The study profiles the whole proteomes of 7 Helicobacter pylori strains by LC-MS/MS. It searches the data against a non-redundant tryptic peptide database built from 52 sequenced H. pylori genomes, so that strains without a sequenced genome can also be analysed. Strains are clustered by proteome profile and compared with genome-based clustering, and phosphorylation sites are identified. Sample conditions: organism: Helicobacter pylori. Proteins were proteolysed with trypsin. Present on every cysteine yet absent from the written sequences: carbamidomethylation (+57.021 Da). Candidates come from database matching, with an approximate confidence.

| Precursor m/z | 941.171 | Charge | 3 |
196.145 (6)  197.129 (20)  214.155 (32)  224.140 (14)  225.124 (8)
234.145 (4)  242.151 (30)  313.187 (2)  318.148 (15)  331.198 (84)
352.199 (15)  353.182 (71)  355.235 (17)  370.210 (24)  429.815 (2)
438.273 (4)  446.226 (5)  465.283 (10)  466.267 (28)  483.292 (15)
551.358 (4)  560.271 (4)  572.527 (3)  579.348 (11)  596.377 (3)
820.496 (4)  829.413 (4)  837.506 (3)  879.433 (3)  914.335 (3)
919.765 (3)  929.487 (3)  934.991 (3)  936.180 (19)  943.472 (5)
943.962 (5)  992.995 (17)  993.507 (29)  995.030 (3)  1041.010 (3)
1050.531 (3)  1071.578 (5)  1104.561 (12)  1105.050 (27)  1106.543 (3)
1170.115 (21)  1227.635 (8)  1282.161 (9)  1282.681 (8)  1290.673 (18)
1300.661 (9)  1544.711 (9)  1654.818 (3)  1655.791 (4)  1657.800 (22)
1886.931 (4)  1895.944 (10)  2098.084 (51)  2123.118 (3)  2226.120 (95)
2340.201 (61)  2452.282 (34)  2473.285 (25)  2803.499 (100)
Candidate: QLQLIQLVEVLEDNDERLINDPSK [99%]
Molecular formula: C122H205N33O43; Cleavages seen: 15 of 23; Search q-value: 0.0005; From protein: Transcription termination/antitermination protein NusA (nusA, A0ABD7CDZ3); Order not shown by the fragments: Q1-L2, E9-V10, E12-D13, N14-D15, E16-I19, S23-K24
Peak identities:
214.155: a2+
224.140: b2-H2O+
225.124: b2-NH3+
234.145: y2+
242.151: b2+
313.187: y3-H2O+
331.198: y3+
352.199: b3-H2O+
353.182: b3-NH3+
355.235: int(LQL)
370.210: b3+
446.226: y4+
465.283: b4-H2O+
466.267: b4-NH3+
483.292: b4+
560.271: y5+
579.348: b5-NH3+
596.377: b5+
820.496: b7-NH3+
829.413: y14++
837.506: b7+
943.472: y16++
943.962: y16++ M+1
992.995: y17++
993.507: y17++ M+1
1041.010: y18-NH3++
1071.578: y9+
1104.561: y19-H2O++
1105.050: y19-NH3++
1170.115: y20++
1282.161: y22-NH3++
1282.681: y22-NH3++ M+1
1290.673: y22++
1300.661: y11+
1544.711: y13+
1657.800: y14+
2098.084: y18+
2226.120: y19+
2452.282: y21+
2473.285: b21-H2O+